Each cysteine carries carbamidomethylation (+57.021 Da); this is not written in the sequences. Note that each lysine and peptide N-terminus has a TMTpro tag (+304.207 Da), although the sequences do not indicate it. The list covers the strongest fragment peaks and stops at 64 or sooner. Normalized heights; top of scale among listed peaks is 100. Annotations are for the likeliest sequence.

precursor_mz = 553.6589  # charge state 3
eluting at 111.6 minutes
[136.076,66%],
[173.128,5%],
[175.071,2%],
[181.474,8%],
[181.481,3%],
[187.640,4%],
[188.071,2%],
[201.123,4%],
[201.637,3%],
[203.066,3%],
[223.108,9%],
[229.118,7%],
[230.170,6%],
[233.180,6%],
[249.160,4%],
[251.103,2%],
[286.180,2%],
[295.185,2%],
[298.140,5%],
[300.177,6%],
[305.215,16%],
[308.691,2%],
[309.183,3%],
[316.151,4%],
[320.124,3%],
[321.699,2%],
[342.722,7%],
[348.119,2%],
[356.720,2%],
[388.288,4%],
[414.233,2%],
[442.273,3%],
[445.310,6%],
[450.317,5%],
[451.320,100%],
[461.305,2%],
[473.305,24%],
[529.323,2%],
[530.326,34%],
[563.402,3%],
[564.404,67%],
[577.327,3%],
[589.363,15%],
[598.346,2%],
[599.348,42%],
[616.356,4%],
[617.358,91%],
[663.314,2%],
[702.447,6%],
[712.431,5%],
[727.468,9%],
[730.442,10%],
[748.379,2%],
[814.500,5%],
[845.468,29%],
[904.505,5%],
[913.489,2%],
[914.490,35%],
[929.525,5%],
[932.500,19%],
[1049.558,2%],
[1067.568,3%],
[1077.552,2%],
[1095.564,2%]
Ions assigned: 451.320 y1 | 617.358 b4 | 564.404 y2 | 136.076 immonium Y | 599.348 b4-H2O | 914.490 b7-H2O | 530.326 b3 | 845.468 b6 | 473.305 b2 | 932.500 b7 | 305.215 intact tag | 589.363 a4 | 730.442 b5 | 223.108 internal-SY-CO | 727.468 y3 | 229.118 internal-ID | 702.447 a5 | 445.310 a2 | 814.500 y4 | 904.505 a7 | 929.525 y5 | 298.140 internal-SID-H2O | 712.431 b5-H2O | 173.128 internal-SI-CO | 316.151 internal-SID | 201.123 internal-SI | 203.066 internal-DS | 1067.568 a8 | 1095.564 b8 | 251.103 internal-SY | 1077.552 b8-H2O | 175.071 internal-DS-CO
Putative peptide: PAGSIDSYLK
P(correct): 99%
Chemical formula: C63[13C]14H125N13[15N]4O22
Error: +0.8 ppm
Share of listed intensity explained: 86%
Bond coverage: 8 of 9
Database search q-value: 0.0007
Precursor neutral mass: 1657.955 Da

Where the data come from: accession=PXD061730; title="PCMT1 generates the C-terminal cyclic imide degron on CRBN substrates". Species in the dataset: Homo sapiens and Mus musculus. Sample details: run type: fraction series; material: hippocampus; tmt channels: wild type and Crbn knockout mice (4 each); fraction: 14. Peptides were generated by digestion with trypsin. Data were collected with HCD fragmentation on Orbitrap Eclipse.